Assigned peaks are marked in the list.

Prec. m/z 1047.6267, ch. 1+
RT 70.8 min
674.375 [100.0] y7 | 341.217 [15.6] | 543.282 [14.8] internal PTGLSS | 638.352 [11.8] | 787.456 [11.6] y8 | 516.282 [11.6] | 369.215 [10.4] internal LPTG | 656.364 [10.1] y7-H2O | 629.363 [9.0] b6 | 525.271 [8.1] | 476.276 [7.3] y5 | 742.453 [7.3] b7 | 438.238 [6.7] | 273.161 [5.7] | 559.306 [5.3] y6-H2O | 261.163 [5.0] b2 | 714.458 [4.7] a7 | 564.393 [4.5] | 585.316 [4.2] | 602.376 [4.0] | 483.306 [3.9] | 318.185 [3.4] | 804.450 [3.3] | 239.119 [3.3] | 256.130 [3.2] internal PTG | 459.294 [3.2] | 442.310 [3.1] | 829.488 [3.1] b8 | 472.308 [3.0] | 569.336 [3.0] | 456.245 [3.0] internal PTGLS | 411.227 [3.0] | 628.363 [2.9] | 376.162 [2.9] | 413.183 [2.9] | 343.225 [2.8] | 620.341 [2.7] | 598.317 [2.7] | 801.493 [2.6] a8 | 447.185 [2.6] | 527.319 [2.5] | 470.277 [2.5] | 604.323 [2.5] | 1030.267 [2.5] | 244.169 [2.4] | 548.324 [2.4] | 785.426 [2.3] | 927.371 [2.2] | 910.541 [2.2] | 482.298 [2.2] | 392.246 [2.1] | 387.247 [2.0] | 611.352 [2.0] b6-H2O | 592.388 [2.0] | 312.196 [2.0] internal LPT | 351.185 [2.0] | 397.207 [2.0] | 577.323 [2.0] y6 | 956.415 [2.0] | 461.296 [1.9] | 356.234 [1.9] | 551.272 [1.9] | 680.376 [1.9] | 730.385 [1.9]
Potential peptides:
1. FLLPTGLSSL	99%
PTMs: none
Elemental formula: C50H82N10O14
Calculated monoisotopic mass: 1046.6012 Da
Error: +17.4 ppm
Bonds covered: 7 of 9
Source protein: MIF4G domain-containing protein (MIF4GD, A9UHW6)

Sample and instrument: Source organism: Homo sapiens. A protease was not used on the sample before the peptides were measured. Analysis was carried out on timsTOF SCP.